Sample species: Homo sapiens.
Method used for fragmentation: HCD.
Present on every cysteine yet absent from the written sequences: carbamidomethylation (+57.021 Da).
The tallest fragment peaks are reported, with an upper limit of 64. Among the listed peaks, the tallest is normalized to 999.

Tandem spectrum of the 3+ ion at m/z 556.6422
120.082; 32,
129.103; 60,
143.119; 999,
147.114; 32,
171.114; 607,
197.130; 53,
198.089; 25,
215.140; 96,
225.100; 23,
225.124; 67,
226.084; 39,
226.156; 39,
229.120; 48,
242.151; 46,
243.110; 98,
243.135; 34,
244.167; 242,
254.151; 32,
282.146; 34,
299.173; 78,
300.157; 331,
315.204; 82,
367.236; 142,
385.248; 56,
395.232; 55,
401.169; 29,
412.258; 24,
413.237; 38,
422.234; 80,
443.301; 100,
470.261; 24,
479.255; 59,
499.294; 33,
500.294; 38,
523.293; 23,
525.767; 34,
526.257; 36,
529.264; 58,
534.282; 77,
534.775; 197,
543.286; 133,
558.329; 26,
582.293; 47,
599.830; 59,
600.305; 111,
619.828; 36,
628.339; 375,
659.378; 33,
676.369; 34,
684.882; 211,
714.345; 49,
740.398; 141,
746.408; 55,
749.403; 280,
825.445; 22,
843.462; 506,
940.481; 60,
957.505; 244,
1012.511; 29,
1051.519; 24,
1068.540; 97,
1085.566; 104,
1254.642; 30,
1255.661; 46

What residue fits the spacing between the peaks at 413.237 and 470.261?
They sit 57.024 apart, and that matches glycine (G) (residue mass 57.021).

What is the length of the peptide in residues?
16 residues long.

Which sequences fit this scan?
AVELGIQNPSTDKAPK (very strong)

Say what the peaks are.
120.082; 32 n/a,
129.103; 60 y1-H2O+,
143.119; 999 a2+,
147.114; 32 y1+,
171.114; 607 b2+,
197.130; 53 n/a,
198.089; 25 n/a,
215.140; 96 internal EL-CO,
225.100; 23 n/a,
225.124; 67 internal EL-H2O,
226.084; 39 n/a,
226.156; 39 y2-H2O+,
229.120; 48 internal VE,
242.151; 46 internal IQ,
243.110; 98 internal QN,
243.135; 34 internal EL,
244.167; 242 y2+,
254.151; 32 n/a,
282.146; 34 b3-H2O+,
299.173; 78 internal GIQ,
300.157; 331 b3+,
315.204; 82 y3+,
367.236; 142 n/a,
385.248; 56 a4+,
395.232; 55 b4-H2O+,
401.169; 29 internal PSTD,
412.258; 24 internal LGIQ,
413.237; 38 b4+,
422.234; 80 y8++,
443.301; 100 y4+,
470.261; 24 b5+,
479.255; 59 y9++,
499.294; 33 n/a,
500.294; 38 n/a,
523.293; 23 n/a,
525.767; 34 n/a,
526.257; 36 n/a,
529.264; 58 internal PSTDK,
534.282; 77 y10-H2O++,
534.775; 197 y10-NH3++,
543.286; 133 y10++,
558.329; 26 y5+,
582.293; 47 n/a,
599.830; 59 y11++,
600.305; 111 internal PSTDKA,
619.828; 36 y12-NH3++,
628.339; 375 y12++,
659.378; 33 y6+,
676.369; 34 y13-NH3++,
684.882; 211 y13++,
714.345; 49 n/a,
740.398; 141 y14-H2O++,
746.408; 55 y7+,
749.403; 280 y14++,
825.445; 22 b8+,
843.462; 506 y8+,
940.481; 60 y9-NH3+,
957.505; 244 y9+,
1012.511; 29 n/a,
1051.519; 24 n/a,
1068.540; 97 y10-NH3+,
1085.566; 104 y10+,
1254.642; 30 n/a,
1255.661; 46 y12+

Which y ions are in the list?
y1, y2, y3, y4, y5, y6, y7, y8, y9, y10, y11, y12, y13 and y14.